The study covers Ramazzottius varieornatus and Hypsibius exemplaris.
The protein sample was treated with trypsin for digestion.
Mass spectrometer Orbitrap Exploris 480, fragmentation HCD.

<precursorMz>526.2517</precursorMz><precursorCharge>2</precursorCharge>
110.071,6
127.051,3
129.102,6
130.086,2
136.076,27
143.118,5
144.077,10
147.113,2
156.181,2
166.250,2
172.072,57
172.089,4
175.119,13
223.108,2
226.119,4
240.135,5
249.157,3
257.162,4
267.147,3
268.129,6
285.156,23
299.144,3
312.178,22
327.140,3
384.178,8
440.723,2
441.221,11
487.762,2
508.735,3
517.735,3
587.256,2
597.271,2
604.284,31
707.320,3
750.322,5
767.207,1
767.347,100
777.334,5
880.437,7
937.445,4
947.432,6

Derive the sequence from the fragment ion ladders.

Precursor m/z 526.2517 at 2+ works out to 1050.489 Da neutral mass.

y fragments, read from the C-terminus, starting with one water and one proton (19.018):
y1 175.119: +156.101 = R
y2 312.178: +137.059 = H
y3 441.221: +129.043 = E
y4 604.284: +163.063 = Y
y5 767.347: +163.063 = Y
y6 880.437: +113.090 = L/I
y7 937.445: +57.008 = G
Last y ion to whole peptide (MH+): 114.05 = N

The b series goes from the N-terminus, and its starting value is a proton (1.007):
b2 172.072: +171.065 = a gap that may be G + N (this step gives no order)
b3 285.156: +113.084 = L/I

The match is the peptide NGIYYEHR. Its calculated mass is 1050.488 Da. The ladders do not distinguish L from I.

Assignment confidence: 99%
Explained peaks:
175.12 → y1
312.18 → y2
441.22 → y3
604.28 → y4
767.35 → y5
384.18 → y5 2+
880.44 → y6
440.72 → y6 2+
937.45 → y7
172.07 → b2
285.16 → b3
587.26 → y4-NH3
750.32 → y5-NH3
267.15 → b3-H2O
268.13 → b3-NH3
144.08 → a2
257.16 → a3
517.74 → prec-NH3 2+
110.07 → immonium H
136.08 → immonium Y